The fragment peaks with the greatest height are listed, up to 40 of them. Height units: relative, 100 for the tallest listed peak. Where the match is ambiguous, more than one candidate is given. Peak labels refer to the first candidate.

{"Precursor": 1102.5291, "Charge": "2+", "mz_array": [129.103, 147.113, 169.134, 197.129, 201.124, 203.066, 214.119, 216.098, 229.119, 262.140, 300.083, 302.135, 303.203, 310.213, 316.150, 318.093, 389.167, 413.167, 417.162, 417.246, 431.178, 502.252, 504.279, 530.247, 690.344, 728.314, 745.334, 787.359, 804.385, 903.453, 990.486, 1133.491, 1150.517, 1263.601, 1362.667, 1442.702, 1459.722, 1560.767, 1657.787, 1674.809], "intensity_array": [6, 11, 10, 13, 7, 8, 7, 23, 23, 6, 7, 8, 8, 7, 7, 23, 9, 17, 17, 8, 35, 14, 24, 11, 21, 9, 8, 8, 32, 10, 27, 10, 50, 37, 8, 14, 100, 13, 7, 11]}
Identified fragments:
y1	147.113
y3	303.203
y4	417.246
y5	504.279
y7	690.344
y8	804.385
y9	903.453
y10	990.486
y11	1150.517
y12	1263.601
y13	1362.667
y14	1459.722
y15	1560.767
y16	1674.809
b2	229.119
b3	316.150
b4	431.178
b5	530.247
b7	745.334
y1-H2O	129.103
y8-NH3	787.359
y11-NH3	1133.491
y14-NH3	1442.702
y16-NH3	1657.787
b4-H2O	413.167
b7-NH3	728.314
a2	201.124
a5	502.252
int. PV-CO	169.134
int. PV	197.129
int. DS	203.066
int. VN	214.119
int. NT	216.098
int. DSD-H2O	300.083
int. SDV	302.135
int. PVI	310.213
int. DSD	318.093
int. DSDV	417.162
Candidate: LDSDVNTPVIC[Carbamidomethyl]SVNGESNGVK
Estimated confidence: 99%
Modified residues: carbamidomethylation on C11 | Intensity explained: 98% | Backbone bonds with an ion: 17 of 20 | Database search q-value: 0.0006

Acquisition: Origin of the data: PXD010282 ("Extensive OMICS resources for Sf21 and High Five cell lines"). The study's record names Spodoptera frugiperda and Trichoplusia ni. Experimental condition: strain: Sf21; material: cells; extract: tryptic peptides, high pH reversed-phase prefractionated; method: MaxQuant Andromeda peak list, HCD FTMS. The protease here was trypsin. The software merged each recognised isotope cluster into one peak at charge 1.